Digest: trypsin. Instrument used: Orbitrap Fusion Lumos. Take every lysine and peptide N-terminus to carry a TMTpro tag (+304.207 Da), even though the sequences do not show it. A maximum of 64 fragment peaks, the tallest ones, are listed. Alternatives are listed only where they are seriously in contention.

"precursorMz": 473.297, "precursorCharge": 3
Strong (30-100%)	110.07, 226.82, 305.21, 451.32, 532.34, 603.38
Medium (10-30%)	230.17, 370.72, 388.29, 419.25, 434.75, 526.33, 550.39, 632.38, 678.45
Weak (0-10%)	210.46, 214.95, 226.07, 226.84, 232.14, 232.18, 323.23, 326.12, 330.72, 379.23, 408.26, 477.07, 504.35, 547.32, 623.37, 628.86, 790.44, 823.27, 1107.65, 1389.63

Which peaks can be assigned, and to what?
y1 +K 451.32, y2 +V 550.39, y3 +Q 678.45, y4++ +H 408.26, b1 +N 419.25, b2 +I 532.34, b3 +A 603.38, b4++ +H 370.72, b5++ +Q 434.75, a2 504.35, imm(H) 110.07, intact tag 305.21

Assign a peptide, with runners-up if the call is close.
NIAHQVK (99%)